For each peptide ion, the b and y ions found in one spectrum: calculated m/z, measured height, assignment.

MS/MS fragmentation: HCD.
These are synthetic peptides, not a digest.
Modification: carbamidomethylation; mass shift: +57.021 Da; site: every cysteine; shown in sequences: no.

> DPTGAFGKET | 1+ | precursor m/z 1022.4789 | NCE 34
213.087	9	b2
249.108	2	y2
314.135	11	b3
371.156	29	b4
377.203	24	y3
434.225	36	y4
442.193	100	b5
581.293	31	y5
589.262	45	b6
646.283	27	b7
652.330	9	y6
709.352	20	y7
774.378	12	b8
810.399	9	y8
903.421	24	b9
907.452	59	y9

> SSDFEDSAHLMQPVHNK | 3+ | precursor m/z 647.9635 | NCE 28
147.113	5	y1
175.071	28	b2
261.156	14	y2
290.098	33	b3
297.672	2	y5++
398.215	16	y3
437.167	5	b4
552.293	11	y9++
566.209	1	b5
587.811	4	y10++
594.336	32	y5
631.327	17	y11++
688.841	42	y12++
722.394	6	y6
753.362	61	y13++
826.896	72	y14++
853.435	14	y7
884.410	100	y15++
927.926	14	y16++
966.519	9	y8
1103.578	6	y9

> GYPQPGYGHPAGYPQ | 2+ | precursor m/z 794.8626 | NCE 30
147.076	15	y1
221.092	3	b2
244.129	78	y2
318.145	6	b3
446.203	6	b4
563.259	3	b11++
572.265	10	y11++
632.304	19	y6
684.820	19	y13++
826.384	4	y8
989.448	3	y9
1046.469	6	y10
1125.511	15	b11
1143.522	100	y11
1182.533	3	b12
1345.596	9	b13
1368.633	5	y13

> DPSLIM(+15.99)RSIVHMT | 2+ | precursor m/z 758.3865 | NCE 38
120.066	16	y1
213.087	53	b2
251.106	44	y2
300.119	74	b3
388.165	100	y3
413.203	30	b4
415.215	9	b7++
458.731	34	b8++
487.233	11	y4
515.273	6	b9++
526.287	16	b5
633.337	15	b11++
673.323	7	b6
700.873	10	y12++
843.451	10	y7
916.456	24	b8
1029.540	39	b9
1128.608	91	b10

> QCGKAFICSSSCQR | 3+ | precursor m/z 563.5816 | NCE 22
175.119	5	y1
275.624	5	y4++
289.096	14	b2
303.178	5	y2
319.140	8	y5++
362.656	14	y6++
403.205	16	b7++
442.671	57	y7++
463.208	16	y3
474.213	8	b4
483.220	14	b8++
499.213	14	y8++
526.736	5	b9++
550.240	49	y4
637.272	51	y5
692.318	5	b6
700.824	51	y12++
724.304	100	y6
780.839	16	y13++
805.403	8	b7
884.335	54	y7
997.419	3	y8

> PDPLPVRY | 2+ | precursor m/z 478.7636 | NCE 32
182.081	5	y1
213.087	32	b2
267.655	4	y4++
310.140	5	b3
324.197	2	y5++
338.182	2	y2
372.724	9	y6++
423.224	2	b4
437.251	2	y3
534.303	83	y4
647.388	11	y5
744.440	100	y6
859.467	12	y7

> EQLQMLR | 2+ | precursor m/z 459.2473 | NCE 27
175.119	28	y1
258.108	20	b2
274.155	2	y4++
288.203	31	y2
330.697	11	y5++
371.193	2	b3
419.243	82	y3
547.302	90	y4
660.386	100	y5
788.445	2	y6

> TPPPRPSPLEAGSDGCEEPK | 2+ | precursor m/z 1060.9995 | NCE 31
147.113	10	y1
199.108	9	b2
244.166	100	y2
373.208	6	y3
502.251	5	y4
549.314	5	b5
701.852	4	b14++
719.303	31	y6
834.330	5	y7
874.899	8	b17++
913.423	5	y17++
939.420	17	b18++
961.949	20	y18++
978.383	5	y9
1010.476	11	y19++
1049.420	5	y10
1072.579	12	b10
1143.616	5	b11
1402.696	22	b14
1619.748	3	b16
1748.791	6	b17
1825.839	6	y17
1877.833	24	b18
1922.891	4	y18

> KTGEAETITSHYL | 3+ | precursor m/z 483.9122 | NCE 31
132.102	6	y1
230.150	3	b2
287.171	1	b3
295.165	8	y2
308.650	2	b6++
310.656	9	y5++
367.198	5	y6++
416.214	10	b4
432.224	29	y3
466.240	6	b9++
487.251	30	b5
519.256	26	y4
616.294	40	b6
620.304	100	y5
659.817	1	b12++
717.341	61	b7
733.388	15	y6
830.425	6	b8
834.436	10	y7